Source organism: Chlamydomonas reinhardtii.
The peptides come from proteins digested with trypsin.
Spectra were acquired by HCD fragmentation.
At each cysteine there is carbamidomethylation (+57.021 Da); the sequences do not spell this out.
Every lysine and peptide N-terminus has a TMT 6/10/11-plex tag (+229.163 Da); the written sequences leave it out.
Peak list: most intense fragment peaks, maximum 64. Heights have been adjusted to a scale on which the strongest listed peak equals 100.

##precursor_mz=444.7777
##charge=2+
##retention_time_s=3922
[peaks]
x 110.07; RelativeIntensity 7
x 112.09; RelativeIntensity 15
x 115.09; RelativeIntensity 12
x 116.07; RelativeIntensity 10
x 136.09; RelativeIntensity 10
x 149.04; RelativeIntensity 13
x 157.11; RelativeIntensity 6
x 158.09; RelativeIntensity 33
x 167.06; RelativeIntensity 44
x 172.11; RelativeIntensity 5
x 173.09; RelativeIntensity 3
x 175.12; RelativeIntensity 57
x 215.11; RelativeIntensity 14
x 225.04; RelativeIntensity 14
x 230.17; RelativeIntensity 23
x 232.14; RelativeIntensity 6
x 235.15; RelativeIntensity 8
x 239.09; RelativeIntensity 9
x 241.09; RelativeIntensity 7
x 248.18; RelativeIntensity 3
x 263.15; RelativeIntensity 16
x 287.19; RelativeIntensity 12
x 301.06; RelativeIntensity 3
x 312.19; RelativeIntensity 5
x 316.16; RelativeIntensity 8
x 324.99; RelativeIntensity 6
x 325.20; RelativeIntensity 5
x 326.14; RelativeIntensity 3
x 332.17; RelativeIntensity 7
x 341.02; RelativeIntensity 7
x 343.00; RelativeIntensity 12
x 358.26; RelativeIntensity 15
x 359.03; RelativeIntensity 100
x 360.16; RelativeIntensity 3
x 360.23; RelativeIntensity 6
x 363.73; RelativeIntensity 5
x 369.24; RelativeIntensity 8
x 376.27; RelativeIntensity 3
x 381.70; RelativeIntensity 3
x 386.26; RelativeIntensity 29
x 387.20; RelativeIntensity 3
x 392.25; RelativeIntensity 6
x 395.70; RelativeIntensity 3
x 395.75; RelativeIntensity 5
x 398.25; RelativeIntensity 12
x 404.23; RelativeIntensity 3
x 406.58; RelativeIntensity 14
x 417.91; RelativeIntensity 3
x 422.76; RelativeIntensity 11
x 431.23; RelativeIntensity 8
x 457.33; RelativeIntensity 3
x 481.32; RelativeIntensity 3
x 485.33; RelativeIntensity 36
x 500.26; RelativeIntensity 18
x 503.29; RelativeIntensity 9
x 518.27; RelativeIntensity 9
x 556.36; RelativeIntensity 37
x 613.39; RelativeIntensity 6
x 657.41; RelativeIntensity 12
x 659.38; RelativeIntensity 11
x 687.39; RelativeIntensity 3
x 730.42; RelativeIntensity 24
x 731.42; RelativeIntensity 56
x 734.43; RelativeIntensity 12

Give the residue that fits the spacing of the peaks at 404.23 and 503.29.
Taking the difference yields 99.06, in agreement with valine (V), residue mass 99.07.

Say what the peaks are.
[(175.12, "y1 +R"), (232.14, "y2 +G"), (404.23, "y4 +AT"), (503.29, "y5 +V"), (287.19, "b1 +G"), (386.26, "b2 +V"), (485.33, "b3 +V"), (556.36, "b4 +A"), (657.41, "b5 +T"), (157.11, "y1-H2O"), (158.09, "y1-NH3"), (215.11, "y2-NH3"), (316.16, "y3-NH3"), (387.20, "y4-NH3"), (358.26, "a2"), (457.33, "a3"), (112.09, "immonium R-NH3"), (230.17, "tag ion")]

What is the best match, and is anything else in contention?
GVVATGR, 99%

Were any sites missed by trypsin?
Zero.